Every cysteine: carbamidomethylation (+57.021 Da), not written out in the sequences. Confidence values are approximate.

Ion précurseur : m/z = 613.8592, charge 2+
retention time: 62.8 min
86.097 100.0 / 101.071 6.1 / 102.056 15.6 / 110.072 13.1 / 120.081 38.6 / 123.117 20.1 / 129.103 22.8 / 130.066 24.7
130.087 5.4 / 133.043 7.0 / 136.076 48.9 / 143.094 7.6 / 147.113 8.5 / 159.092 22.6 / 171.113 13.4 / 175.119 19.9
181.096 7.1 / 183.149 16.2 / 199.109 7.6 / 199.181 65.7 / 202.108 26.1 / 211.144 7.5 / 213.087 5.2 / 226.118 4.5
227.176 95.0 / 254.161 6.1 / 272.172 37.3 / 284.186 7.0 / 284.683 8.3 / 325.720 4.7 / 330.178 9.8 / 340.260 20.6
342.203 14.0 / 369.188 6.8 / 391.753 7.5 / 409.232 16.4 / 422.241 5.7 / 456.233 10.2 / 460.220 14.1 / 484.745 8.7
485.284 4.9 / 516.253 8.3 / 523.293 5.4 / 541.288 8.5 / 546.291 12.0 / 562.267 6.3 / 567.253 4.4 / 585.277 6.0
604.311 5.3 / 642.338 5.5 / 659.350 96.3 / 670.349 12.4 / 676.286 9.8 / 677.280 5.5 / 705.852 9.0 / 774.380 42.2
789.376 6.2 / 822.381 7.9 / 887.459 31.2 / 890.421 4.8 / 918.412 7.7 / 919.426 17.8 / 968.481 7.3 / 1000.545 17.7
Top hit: LLILDPTSQAR
ID confidence: almost certain
PTMs: none; Elemental formula: C54H95N15O17; Error: +0.7 ppm; Matched intensity: 49%; Bond coverage: 5 of 10; Protein: signal-recognition-particle GTPase (PFfh, D8LN22); Observed mass: 1225.704 Da; Stretches of unproven order: P6-A10
Peak labels: 86.097 (imm L/I), 101.071 (imm Q), 171.113 (int. PT-CO), 175.119 (y1), 181.096 (int. PT-H2O), 199.109 (int. PT), 199.181 (a2), 213.087 (int. DP), 227.176 (b2), 330.178 (y6^2+), 340.260 (b3), 342.203 (int. ILD), 659.350 (y6), 774.380 (y7), 887.459 (y8), 1000.545 (y9)

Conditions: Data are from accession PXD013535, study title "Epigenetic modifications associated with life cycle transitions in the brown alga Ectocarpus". Sample from Ectocarpus siliculosus. Experimental condition: strain: Ec32; material: histones from isolated nuclei; extract: acid-extracted histones, SDS-PAGE gel band, protease digest. Proteins were cut into peptides with trypsin. Setup: Q Exactive HF-X, HCD.